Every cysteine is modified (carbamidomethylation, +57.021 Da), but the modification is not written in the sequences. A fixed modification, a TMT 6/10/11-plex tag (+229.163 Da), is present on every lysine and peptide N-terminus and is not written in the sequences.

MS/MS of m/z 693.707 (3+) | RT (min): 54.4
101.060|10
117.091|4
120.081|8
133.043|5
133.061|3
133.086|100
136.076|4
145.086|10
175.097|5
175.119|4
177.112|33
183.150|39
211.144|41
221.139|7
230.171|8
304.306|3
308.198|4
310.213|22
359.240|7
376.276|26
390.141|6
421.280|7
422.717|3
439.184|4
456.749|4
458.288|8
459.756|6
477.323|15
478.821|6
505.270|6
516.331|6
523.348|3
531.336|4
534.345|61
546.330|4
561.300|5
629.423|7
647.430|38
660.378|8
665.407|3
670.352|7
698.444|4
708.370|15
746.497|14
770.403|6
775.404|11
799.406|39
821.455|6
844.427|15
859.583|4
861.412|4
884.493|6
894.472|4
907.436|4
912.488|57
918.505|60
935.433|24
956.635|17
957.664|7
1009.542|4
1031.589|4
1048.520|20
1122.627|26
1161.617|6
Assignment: LSTEDCLIPLFSDALR
Probability correct: 99%
Formula: C89[13C]4H152N21[15N]O29S
Bond coverage: 11 of 15
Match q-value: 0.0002
Protein: Serine/threonine-protein kinase SMG1 (Smg1, A0A8I6GK52)
Position in protein: 1366-1381
Precursor neutral mass: 2078.099 Da
Order taken from the database: L1-T3, S12-D13, A14-L15
Assigned peaks:
mz,ion
918.51,y8
935.43,b6
1048.52,b7
708.37,y6
775.40,b5
230.17,cleaved tag
120.08,imm. F
660.38,b4
359.24,y3
459.76,y8^2
821.46,y7
561.30,y5
133.04,imm. C(cam)
1031.59,y9
531.34,b3
175.12,y1
907.44,a6

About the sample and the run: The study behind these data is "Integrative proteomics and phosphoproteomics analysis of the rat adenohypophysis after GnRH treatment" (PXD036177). Organism: Rattus norvegicus. Enzyme used for proteolysis: trypsin. How were the spectra acquired? On Q Exactive HF, using HCD.